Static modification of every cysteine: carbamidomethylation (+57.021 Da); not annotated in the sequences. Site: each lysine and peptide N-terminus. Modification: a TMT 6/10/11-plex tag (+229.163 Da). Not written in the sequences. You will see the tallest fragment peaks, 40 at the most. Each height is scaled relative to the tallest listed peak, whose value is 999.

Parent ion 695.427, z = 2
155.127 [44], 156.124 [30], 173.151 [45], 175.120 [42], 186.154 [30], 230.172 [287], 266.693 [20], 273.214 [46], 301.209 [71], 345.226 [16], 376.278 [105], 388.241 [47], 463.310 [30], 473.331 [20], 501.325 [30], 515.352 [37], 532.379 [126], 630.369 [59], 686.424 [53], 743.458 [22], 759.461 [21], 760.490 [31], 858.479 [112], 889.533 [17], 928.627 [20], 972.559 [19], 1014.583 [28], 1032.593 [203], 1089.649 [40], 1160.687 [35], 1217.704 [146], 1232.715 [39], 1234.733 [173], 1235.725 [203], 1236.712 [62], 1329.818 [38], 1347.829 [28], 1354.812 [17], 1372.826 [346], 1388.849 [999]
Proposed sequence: ASIELDRK, probability 0.99
Mods: only the fixed ones
Formula: C55[13C]8H110N14[15N]2O18
Calculated mass: 1388.8393 Da
Intensity explained: 30%
Backbone bonds with an ion: 7 of 7
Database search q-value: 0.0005
Source protein: Large ribosomal subunit protein bL20 (rplT, Q0KBZ0)
Location: 86-93
Order not fixed by the main ion series: none
Fragment assignments: cleaved tag = 230.172; a1 = 273.214; b1 = 301.209; y1 = 376.278; b2 = 388.241; a3 = 473.331; b3 = 501.325; y2-NH3 = 515.352; y2 = 532.379; b4 = 630.369; precursor-H2O 2+ = 686.424; b5 = 743.458; y4 = 760.490; b6 = 858.479; y5 = 889.533; b7 = 1014.583; y7 = 1089.649

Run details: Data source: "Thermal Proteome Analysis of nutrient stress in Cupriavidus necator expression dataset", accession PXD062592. The sample derives from Cupriavidus necator H16. The sample: strain: H16; material: cells. Proteins were cut into peptides with trypsin. Measurements were performed with Q Exactive as the instrument. Fragments with a clear isotope pattern were recalculated as singly charged ions.